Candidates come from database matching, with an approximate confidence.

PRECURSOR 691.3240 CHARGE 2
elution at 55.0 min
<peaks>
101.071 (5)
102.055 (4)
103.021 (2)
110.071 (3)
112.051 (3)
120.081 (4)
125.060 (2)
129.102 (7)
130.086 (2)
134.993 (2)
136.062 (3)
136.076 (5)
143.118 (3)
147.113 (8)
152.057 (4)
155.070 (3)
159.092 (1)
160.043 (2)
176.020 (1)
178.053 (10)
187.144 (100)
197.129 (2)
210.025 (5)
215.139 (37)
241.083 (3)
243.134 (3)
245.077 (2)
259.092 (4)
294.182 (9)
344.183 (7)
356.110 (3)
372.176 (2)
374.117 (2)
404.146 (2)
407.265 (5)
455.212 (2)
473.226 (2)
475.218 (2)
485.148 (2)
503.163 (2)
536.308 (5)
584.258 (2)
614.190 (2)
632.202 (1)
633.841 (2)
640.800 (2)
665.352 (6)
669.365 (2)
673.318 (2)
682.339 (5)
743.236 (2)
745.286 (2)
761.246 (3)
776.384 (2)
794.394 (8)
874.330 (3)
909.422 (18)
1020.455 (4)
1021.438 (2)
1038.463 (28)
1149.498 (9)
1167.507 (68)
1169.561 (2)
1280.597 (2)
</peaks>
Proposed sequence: TLEEDEEELFK
Est. probability: 99%
Other candidates: -
Modifications: none | Precursor error: +2.7 ppm | Protein's organism: Homo sapiens | Measured neutral mass: 1380.633 Da
Labelled peaks:
| m/z | ion |
|---|---|
| 102.06 | imm. E |
| 120.08 | imm. F |
| 129.10 | y1-H2O |
| 130.09 | y1-NH3 |
| 147.11 | y1 |
| 187.14 | a2 |
| 197.13 | b2-H2O |
| 215.14 | b2 |
| 241.08 | internal-EE-H2O |
| 243.13 | internal-LE |
| 245.08 | internal-ED |
| 259.09 | internal-EE |
| 294.18 | y2 |
| 344.18 | b3 |
| 356.11 | internal-EED-H2O |
| 372.18 | internal-LEE |
| 374.12 | internal-EED |
| 407.27 | y3 |
| 455.21 | y7^2 |
| 473.23 | b4 |
| 503.16 | internal-EEDE |
| 536.31 | y4 |
| 584.26 | y9^2 |
| 640.80 | y10^2 |
| 665.35 | y5 |
| 776.38 | y6-H2O |
| 794.39 | y6 |
| 909.42 | y7 |
| 1020.46 | y8-H2O |
| 1021.44 | y8-NH3 |
| 1038.46 | y8 |
| 1149.50 | y9-H2O |
| 1167.51 | y9 |
| 1280.60 | y10 |

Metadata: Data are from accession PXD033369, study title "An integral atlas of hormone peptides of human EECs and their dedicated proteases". Sample species: Homo sapiens. Human ileum-derived organoids with doxycycline-inducible NEUROG3 were differentiated into enteroendocrine cells to study prohormone processing. CRISPR-Cas9 knockouts of hormone-processing proteases (PCSK1, PCSK2, PCSK1/PCSK2, CPE, CPB1 and others) were compared with parental and wild-type sibling clones by peptidomics of intracellular lysates and stimulated secretomes, in technical triplicates. Sample details: genotype: CPE knockout. The protein sample was treated with trypsin for digestion. Acquisition was done on Orbitrap Exploris 480.